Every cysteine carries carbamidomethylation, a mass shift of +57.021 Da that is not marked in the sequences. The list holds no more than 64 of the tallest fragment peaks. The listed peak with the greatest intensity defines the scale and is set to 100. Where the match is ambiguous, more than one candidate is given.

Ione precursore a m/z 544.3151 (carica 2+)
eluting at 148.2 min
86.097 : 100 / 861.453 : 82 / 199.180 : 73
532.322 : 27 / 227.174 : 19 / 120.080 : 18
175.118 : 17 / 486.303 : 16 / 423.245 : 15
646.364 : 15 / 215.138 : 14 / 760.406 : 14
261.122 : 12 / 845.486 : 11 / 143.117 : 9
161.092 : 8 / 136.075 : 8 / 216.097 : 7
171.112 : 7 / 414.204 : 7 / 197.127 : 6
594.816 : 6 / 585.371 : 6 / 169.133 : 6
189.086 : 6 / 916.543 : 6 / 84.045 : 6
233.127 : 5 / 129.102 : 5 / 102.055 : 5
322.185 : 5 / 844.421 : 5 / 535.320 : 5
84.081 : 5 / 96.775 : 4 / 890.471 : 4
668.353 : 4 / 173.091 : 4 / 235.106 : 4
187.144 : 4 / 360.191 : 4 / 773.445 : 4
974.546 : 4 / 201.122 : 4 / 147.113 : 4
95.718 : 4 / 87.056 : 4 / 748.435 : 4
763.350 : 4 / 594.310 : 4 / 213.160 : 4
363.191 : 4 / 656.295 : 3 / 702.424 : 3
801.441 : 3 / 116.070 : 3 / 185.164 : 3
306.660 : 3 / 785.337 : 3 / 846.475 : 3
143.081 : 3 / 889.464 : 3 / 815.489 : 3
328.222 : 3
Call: LITNNPIFR
Posterior probability: 0.99
Competing matches: none
Precursor mass error: -2.7 ppm
Stretches of unproven order: P6-I7
Peaks accounted for: 86.097 (immonium L/I); 87.056 (immonium N); 120.080 (immonium F); 175.118 (y1); 187.144 (int(IT-CO)); 197.127 (int(IT-H2O)); 199.180 (a2); 215.138 (int(IT)); 216.097 (int(TN)); 227.174 (b2); 322.185 (y2); 328.222 (b3); 532.322 (y4); 646.364 (y5); 748.435 (b7-H2O); 760.406 (y6); 844.421 (y7-NH3); 861.453 (y7); 974.546 (y8)

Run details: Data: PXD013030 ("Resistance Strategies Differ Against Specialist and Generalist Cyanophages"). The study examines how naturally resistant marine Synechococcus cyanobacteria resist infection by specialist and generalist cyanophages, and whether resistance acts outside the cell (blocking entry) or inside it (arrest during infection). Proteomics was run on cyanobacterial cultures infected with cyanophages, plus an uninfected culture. Proteins were subjected to digestion with trypsin. Fragment spectra were generated by HCD and measured on Q Exactive.